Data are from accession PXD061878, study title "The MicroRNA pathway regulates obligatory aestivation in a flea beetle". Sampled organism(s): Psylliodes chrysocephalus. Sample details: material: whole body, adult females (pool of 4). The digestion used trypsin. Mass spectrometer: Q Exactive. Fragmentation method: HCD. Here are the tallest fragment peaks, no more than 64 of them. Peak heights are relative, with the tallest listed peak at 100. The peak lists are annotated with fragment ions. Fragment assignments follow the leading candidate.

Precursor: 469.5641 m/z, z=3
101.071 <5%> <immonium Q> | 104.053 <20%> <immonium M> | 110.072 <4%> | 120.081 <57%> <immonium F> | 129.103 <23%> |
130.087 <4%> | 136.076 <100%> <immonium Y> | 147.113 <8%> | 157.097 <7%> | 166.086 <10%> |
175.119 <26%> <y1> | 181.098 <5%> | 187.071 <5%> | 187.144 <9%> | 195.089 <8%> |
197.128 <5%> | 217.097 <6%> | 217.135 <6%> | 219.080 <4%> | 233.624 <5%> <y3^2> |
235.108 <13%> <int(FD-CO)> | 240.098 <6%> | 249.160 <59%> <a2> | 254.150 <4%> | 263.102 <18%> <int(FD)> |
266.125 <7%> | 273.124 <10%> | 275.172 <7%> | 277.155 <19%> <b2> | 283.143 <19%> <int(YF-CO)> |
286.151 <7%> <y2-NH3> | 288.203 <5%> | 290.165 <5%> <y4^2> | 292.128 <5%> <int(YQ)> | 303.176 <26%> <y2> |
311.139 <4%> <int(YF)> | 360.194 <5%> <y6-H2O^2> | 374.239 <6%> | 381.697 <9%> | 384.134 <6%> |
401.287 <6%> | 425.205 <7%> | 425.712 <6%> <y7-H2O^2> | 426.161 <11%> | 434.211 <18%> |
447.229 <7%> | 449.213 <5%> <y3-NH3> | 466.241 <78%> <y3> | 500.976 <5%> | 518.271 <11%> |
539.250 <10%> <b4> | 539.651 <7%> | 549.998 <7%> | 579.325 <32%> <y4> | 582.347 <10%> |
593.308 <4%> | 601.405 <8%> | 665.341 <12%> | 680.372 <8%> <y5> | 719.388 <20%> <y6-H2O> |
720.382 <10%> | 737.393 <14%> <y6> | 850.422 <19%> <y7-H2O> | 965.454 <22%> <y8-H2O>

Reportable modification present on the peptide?
Nope.

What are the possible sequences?
LYFDMGTLYQR [99%]